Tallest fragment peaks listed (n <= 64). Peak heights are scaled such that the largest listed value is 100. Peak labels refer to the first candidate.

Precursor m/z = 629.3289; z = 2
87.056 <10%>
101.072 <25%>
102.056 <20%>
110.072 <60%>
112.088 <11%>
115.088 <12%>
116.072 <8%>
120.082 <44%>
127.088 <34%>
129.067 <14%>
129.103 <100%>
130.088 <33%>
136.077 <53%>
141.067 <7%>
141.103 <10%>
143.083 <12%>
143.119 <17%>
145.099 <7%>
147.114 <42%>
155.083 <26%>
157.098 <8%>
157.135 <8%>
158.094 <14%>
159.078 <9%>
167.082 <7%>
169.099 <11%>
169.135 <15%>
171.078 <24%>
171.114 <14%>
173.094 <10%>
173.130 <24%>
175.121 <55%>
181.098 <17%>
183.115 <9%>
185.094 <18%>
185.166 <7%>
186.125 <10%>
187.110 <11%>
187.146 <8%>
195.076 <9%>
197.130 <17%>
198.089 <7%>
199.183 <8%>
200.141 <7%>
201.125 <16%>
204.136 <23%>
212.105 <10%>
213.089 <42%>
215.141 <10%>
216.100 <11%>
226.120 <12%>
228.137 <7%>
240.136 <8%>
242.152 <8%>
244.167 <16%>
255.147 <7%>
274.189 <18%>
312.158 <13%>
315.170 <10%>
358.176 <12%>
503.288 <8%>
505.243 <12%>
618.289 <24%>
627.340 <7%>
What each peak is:
- 147.11: y1
- 204.14: y2
- 503.29: y5
- 197.13: b2
- 312.16: b3
- 129.10: y1-H2O
- 130.09: y1-NH3
- 186.13: y2-H2O
- 187.11: y2-NH3
- 315.17: y3-H2O
- 169.14: a2
- 87.06: N immonium
- 102.06: E immonium
Peptide call: VPDVNTEGLEGK
Reliability: 90%
Monoisotopic mass: 1256.6248 Da | Mass error: +14.6 ppm | Bond coverage: 5 of 11 | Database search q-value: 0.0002 | From protein: AHNAK nucleoprotein (Ahnak, A0ABK0LFP9) | Protein positions: 947-958 | Species: Rattus norvegicus | Observed mass: 1256.643 Da

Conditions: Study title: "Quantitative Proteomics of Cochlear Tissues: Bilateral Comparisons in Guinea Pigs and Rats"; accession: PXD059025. Species in the dataset: Rattus norvegicus and Cavia porcellus. Whole cochlear tissue from healthy guinea pigs and rats was profiled by label-free proteomics to build a cochlear proteome for each species and to compare protein expression between left and right ears. Proteins were separated by SDS-PAGE and gel slices analysed separately; only a subset of gel-slice runs from one animal per species is present here. Peptides were generated by digestion with trypsin. MS2 spectra: HCD, acquired on Q Exactive.